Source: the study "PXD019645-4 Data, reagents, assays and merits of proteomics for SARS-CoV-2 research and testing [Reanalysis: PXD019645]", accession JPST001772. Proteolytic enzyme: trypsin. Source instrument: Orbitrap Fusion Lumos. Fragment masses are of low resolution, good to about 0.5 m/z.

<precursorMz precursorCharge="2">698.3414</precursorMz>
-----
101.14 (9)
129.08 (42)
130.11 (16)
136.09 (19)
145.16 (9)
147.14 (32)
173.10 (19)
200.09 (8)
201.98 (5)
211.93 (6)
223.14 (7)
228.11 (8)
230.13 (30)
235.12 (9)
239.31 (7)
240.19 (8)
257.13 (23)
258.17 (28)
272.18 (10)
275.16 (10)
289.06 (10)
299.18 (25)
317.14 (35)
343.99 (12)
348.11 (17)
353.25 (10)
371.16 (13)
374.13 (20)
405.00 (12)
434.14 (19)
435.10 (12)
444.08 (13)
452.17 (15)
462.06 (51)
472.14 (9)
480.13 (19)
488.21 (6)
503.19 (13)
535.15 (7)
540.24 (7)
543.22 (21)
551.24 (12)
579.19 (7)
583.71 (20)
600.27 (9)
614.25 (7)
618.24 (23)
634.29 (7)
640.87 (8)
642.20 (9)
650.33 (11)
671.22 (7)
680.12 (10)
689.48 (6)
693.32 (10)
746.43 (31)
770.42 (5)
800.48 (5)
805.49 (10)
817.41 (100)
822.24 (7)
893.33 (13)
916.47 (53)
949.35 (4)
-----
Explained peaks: 147.14 = y1+ +K; 275.16 = y2+ +Q; 374.13 = y3+ +V; 503.19 = y4+ +E; 618.24 = y5+ +D; 746.43 = y6+ +K; 817.41 = y7+ +A; 916.47 = y8+ +V; 540.24 = y9++ +Y; 583.71 = y10++ +S; 640.87 = y12++ +GG; 173.10 = b2+ +DG; 230.13 = b3+ +G; 317.14 = b4+ +S; 480.13 = b5+ +Y; 579.19 = b6+ +V; 650.33 = b7+ +A; 893.33 = b9+ +KD; 129.08 = y1-H2O+; 257.13 = y2-H2O+; 258.17 = y2-NH3+; 600.27 = y5-H2O+; 800.48 = y7-NH3+; 211.93 = b3-H2O+; 299.18 = b4-H2O+; 462.06 = b5-H2O+; 145.16 = a2+; 201.98 = a3+; 289.06 = a4+; 452.17 = a5+; 689.48 = precursor-H2O++; 136.09 = Imm-Y
Top candidate: DGGSYVAKDEVQK (confident, 99%)
Elemental formula: C59H94N16O23; Theoretical neutral mass: 1394.6678 Da; Precursor error: +0.3 ppm; Backbone bonds with an ion: 12 of 12; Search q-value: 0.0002; Observed mass: 1394.668 Da